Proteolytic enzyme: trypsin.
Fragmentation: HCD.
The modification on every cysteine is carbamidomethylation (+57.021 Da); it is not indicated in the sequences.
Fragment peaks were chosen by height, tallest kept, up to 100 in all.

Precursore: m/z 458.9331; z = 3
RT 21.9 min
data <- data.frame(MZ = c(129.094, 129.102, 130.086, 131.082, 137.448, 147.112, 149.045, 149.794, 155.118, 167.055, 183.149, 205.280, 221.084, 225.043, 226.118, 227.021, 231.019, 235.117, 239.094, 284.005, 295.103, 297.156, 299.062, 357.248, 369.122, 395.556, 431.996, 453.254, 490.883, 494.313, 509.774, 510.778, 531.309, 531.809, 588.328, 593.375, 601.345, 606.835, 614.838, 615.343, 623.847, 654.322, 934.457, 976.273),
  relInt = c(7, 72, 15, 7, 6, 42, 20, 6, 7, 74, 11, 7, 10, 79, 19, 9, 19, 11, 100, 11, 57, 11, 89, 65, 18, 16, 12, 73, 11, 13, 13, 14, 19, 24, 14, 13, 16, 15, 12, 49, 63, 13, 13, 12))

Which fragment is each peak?
147.112 (y1 +K) | 357.248 (y3 +PI) | 593.375 (y5 +VH) | 531.309 (y9(2+)) | 588.328 (y10(2+) +N) | 623.847 (y11(2+) +A) | 654.322 (b6) | 509.774 (b9(2+) +KVH) | 614.838 (b11(2+) +PI) | 129.102 (y1-H2O) | 130.086 (y1-NH3) | 297.156 (b3-NH3) | 453.254 (prec-NH3(3+)) | 531.809 (y9(2+) iso1)

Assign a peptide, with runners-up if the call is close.
KANPQDKVHPIK
Match probability: 99%

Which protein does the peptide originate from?
ARF GTPase-activating protein GIT1 (GIT1, Q9Y2X7), residues 92 to 103.